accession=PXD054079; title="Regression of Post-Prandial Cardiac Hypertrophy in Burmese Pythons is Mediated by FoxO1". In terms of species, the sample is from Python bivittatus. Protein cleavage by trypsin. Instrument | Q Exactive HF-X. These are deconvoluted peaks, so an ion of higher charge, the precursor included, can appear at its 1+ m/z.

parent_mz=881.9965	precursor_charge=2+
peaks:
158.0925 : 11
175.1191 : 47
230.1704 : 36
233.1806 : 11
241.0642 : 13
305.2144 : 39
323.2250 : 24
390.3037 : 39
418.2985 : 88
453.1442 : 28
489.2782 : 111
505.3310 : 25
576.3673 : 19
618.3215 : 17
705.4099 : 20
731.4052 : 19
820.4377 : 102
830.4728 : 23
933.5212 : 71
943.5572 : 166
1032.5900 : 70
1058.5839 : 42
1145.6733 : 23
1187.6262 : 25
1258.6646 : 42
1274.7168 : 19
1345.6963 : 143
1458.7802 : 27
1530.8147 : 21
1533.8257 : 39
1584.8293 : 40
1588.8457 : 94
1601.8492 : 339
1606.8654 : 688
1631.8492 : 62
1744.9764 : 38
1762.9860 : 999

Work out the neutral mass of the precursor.
It is 1761.978 Da, since (m/z − 1.00728) × 2 gives that value.

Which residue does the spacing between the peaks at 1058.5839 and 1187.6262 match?
They sit 129.0423 apart, and that matches glutamate (E) (residue mass 129.0426).

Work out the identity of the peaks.
175.1191 -> y1 +R, 489.2782 -> y5, 618.3215 -> y6 +E, 731.4052 -> y7 +L, 830.4728 -> y8 +V, 943.5572 -> y9 +I, 1058.5839 -> y10 +D, 1187.6262 -> y11 +E, 1258.6646 -> y12 +A, 1345.6963 -> y13 +S, 418.2985 -> b1 +[+304.2071]-L, 505.3310 -> b2 +S, 576.3673 -> b3 +A, 705.4099 -> b4 +E, 820.4377 -> b5 +D, 933.5212 -> b6 +I, 1032.5900 -> b7 +V, 1145.6733 -> b8 +L, 1274.7168 -> b9 +E, 158.0925 -> y1-NH3, 390.3037 -> a1, 1762.9860 -> p, 305.2144 -> intact tag

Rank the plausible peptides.
[+304.2071]-LSAEDIVLEGSGLR
Chance of being right: 0.99
Lower-ranked matches: none found

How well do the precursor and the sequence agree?
Error in ppm: -0.7 (calculated m/z 881.9971).

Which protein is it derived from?
Laminin subunit gamma-1 (LAMC1, A0A9F2N4C2), residues 576 to 589.

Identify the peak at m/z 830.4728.
The identity of the m/z 830.4728 peak is y8: the last 8 residues (VLEGSGLR), charge 1+.